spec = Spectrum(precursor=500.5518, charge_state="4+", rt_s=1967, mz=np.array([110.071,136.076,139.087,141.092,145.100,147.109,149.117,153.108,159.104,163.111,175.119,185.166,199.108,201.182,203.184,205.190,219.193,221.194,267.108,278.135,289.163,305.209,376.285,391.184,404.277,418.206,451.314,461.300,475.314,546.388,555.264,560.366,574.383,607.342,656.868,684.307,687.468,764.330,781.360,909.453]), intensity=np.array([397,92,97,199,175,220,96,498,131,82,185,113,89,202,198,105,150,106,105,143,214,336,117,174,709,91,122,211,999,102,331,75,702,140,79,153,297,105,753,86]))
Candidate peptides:
* (itraq8)-VAVLVK(itraq8)PEHENR	0.99
Formula: C75[13C]14H151N25[15N]2O24 | Calculated mass: 1998.1836 Da | Intensity explained: 63% | Backbone bonds with an ion: 11 of 11 | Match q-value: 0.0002 | Stretches of unproven order: none
Ion assignments:
* 110.071 = Imm-H
* 175.119 = y1
* 267.108 = internal-EH
* 278.135 = y4++
* 289.163 = y2
* 376.285 = a1
* 391.184 = y6++
* 404.277 = b1
* 418.206 = y3
* 475.314 = b2
* 546.388 = a3
* 555.264 = y4
* 574.383 = b3
* 607.342 = y7++
* 656.868 = y8++
* 684.307 = y5
* 687.468 = b4
* 764.330 = y6-NH3
* 781.360 = y6

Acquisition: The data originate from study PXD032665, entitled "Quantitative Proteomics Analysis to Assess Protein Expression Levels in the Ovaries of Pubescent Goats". The sample was sourced from Capra hircus. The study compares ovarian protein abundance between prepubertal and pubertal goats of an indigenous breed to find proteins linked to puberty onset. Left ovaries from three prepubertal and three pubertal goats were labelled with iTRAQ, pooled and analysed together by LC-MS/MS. The sample: strain: Anhui white goat; material: ovary; itraq mix: prepubertal and pubertal ovaries. Digestion enzyme: trypsin. MS used: Q Exactive HF.